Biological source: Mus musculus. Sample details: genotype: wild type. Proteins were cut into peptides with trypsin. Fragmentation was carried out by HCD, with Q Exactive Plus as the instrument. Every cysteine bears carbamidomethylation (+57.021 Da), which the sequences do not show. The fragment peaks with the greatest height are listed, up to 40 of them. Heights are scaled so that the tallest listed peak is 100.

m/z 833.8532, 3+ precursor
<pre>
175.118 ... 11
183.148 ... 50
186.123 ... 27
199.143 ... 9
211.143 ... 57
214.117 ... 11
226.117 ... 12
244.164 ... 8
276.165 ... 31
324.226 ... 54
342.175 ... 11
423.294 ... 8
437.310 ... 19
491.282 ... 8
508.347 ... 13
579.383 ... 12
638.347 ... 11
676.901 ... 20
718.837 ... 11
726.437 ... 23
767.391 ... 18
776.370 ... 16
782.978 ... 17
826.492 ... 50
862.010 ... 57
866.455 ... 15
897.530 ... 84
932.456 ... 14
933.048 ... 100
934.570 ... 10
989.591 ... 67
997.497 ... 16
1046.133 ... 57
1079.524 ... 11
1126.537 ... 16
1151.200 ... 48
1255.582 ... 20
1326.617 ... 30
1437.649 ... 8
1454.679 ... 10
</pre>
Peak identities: 175.118 y1, 276.165 y2, 676.901 y13 2+, 726.437 y14 2+, 782.978 y15 2+, 826.492 y16 2+, 862.010 y17 2+, 897.530 y18 2+, 933.048 y19 2+, 989.591 y20 2+, 1046.133 y21 2+, 1151.200 y23 2+, 199.143 b2, 183.148 PI-CO internal, 211.143 PI internal, 214.117 AAA internal, 324.226 PIL internal, 423.294 VPIL internal, 437.310 PILL internal, 508.347 PILLA internal, 579.383 PILLAA internal
Sequence: VVPILLAAASLVGGGLIALRLPETR
Estimated confidence: 99%
Modifications: none
Elemental formula: C115H203N31O30
Calculated mass: 2498.5312 Da
Backbone bonds with an ion: 12 of 24
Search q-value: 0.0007
Species: Mus musculus